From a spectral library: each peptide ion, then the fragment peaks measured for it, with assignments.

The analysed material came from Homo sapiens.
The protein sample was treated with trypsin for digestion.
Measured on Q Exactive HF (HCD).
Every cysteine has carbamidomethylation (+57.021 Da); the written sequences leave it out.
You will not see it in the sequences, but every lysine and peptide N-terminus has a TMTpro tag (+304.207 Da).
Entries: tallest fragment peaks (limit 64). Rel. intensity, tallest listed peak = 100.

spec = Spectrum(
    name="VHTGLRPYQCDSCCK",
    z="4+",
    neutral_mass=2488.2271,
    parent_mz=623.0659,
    peakList=[(105.066,9),(110.072,36,"Imm-H"),(116.017,13),(139.050,5),(178.065,8),(194.648,7),(215.309,4),(230.170,9),(233.181,8),(248.070,6,"SC internal"),(257.177,6),(271.175,20,"b2^2"),(276.064,10,"CD internal"),(298.696,5),(305.215,23,"tag ion"),(306.180,12,"y2^2"),(321.699,9,"b3^2"),(345.087,5,"CDS-H2O internal"),(363.097,6,"CDS internal"),(376.288,11,"a1"),(386.194,9,"y3^2"),(388.288,11),(404.283,46,"b1"),(437.595,6),(443.596,5),(446.925,5),(450.318,4),(451.321,100,"y1"),(452.929,5,"b9^3"),(484.802,11,"b6^2"),(490.939,5),(508.275,5),(538.612,8),(538.946,9),(541.343,13,"b2"),(544.614,9,"b11^3"),(567.625,6),(591.375,4),(594.326,5,"y2-NH3"),(600.864,6),(611.352,95,"y2"),(614.861,12,"b8^2"),(664.893,13),(669.885,6,"b9-H2O^2"),(678.890,29,"b9^2"),(713.402,5),(744.907,7),(758.905,5,"b10^2"),(759.407,5,"b10^2+i"),(771.383,23,"y3"),(807.410,5,"b11-H2O^2"),(807.913,6,"b11-NH3^2"),(816.420,40,"b11^2"),(845.941,5),(850.930,18,"b12-H2O^2"),(858.414,11,"y4"),(859.936,8,"b12^2"),(860.437,10,"b12^2+i"),(894.446,7),(990.451,5),(1091.489,6),(1471.692,6),(1476.709,5),(1477.710,5)]
)
Confidence in the match: almost certain

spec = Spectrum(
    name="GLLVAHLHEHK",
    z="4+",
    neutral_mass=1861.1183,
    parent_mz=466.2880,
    peakList=[(102.056,4,"Imm-E"),(110.072,100,"Imm-H"),(120.081,16),(136.076,4),(156.077,9),(166.061,5),(181.109,3,"AH-CO internal"),(192.077,3),(209.104,15,"AH internal"),(215.321,3),(215.335,5),(223.156,7,"HL-CO internal"),(230.170,6),(233.181,4),(234.124,3),(239.114,4,"HE-CO internal"),(249.099,7,"HE-H2O internal"),(251.151,17,"HL internal"),(267.110,9,"HE internal"),(294.692,8,"y2^2"),(305.215,30,"tag ion"),(308.172,10,"VAH internal"),(322.188,10,"AHL internal"),(323.226,12),(350.209,5,"y3-H2O^2"),(359.215,3,"y3^2"),(362.236,44,"b1"),(370.199,7),(380.193,7,"LHE internal"),(386.157,4),(388.288,11),(390.304,3),(408.188,4),(418.300,8),(421.257,4,"LVAH internal"),(427.744,18,"y4^2"),(434.260,4),(447.326,19,"a2"),(448.288,5,"b6^2"),(450.317,4),(451.321,46,"y1"),(474.318,3),(475.320,91,"b2"),(484.289,8,"y5^2"),(505.329,3),(517.252,4,"HLHE internal"),(532.343,5),(539.326,3),(552.815,12,"y6^2"),(560.411,7,"a3"),(585.375,5),(588.333,6,"y7^2"),(588.403,51,"b3"),(637.866,7,"y8^2"),(663.904,3),(687.474,15,"b4"),(694.411,3,"y9^2"),(699.411,5,"y3-H2O"),(717.424,12,"y3"),(758.511,13,"b5"),(854.483,12,"y4"),(895.568,3,"b6"),(967.567,3,"y5"),(1021.545,4)]
)
Confidence in the match: almost certain